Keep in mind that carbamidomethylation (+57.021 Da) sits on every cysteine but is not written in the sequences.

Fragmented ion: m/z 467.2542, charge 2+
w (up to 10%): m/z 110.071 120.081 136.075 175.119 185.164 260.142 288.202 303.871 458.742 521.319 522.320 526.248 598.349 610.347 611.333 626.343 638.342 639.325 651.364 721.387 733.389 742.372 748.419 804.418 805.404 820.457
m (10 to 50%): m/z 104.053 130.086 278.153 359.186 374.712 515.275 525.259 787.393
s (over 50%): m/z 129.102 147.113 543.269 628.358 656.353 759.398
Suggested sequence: RMAPSIMK
Confidence: high, 99%
Alternative assignments: none close
PTMs: none
Error: +0.3 ppm
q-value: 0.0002
Taxon: Homo sapiens
Measured neutral mass: 932.494 Da
Ions assigned: 104.053 immonium M, 129.102 y1-H2O, 130.086 y1-NH3, 147.113 y1, 260.142 y2-H2O, 278.153 y2, 359.186 b3, 458.742 prec-NH3 2+, 515.275 a5, 525.259 b5-H2O, 526.248 b5-NH3, 543.269 b5, 628.358 a6, 638.342 b6-H2O, 639.325 b6-NH3, 656.353 b6, 759.398 a7, 787.393 b7

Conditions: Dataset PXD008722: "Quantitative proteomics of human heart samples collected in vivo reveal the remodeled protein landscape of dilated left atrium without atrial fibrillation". This sample is of Homo sapiens origin. Sample details: material: right atrium biopsy; clinical group: mitral valve regurgitation; fraction: 3. The digesting enzyme was trypsin. Fragmentation: HCD; instrument: Q Exactive.